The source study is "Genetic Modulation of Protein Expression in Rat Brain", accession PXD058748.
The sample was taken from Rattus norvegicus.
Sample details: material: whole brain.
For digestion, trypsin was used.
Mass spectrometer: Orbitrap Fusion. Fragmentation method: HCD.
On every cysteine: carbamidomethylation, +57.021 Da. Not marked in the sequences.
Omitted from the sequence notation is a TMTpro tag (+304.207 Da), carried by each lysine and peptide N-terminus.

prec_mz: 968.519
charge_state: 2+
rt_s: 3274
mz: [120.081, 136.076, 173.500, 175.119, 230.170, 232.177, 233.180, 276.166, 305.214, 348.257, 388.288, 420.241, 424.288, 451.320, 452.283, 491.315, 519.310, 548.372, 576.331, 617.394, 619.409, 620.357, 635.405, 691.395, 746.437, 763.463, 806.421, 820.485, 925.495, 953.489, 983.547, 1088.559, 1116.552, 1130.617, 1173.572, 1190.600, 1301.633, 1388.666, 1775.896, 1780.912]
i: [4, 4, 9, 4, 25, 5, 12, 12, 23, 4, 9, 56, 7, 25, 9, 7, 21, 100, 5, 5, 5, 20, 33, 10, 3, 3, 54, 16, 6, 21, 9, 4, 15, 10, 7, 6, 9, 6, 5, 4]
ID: DVTADFYGQSPK, 0.99
Calculated monoisotopic mass: 1935.0235 Da
Share of listed intensity explained: 80%
Bonds covered: 11 of 11
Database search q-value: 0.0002
Source protein: Dipeptidyl peptidase 2 (Dpp7, Q9EPB1)
Protein positions: 214-225
Taxon: Rattus norvegicus
Interpreted peaks:
120.081,F immonium
136.076,Y immonium
305.214,tag ion
420.241,b1
451.320,y1
491.315,a2
519.310,b2
548.372,y2
617.394,y3-18
620.357,b3
635.405,y3
691.395,b4
746.437,y4-17
763.463,y4
806.421,b5
820.485,y5
925.495,a6
953.489,b6
983.547,y6
1088.559,a7
1116.552,b7
1130.617,y7
1173.572,b8
1301.633,b9
1388.666,b10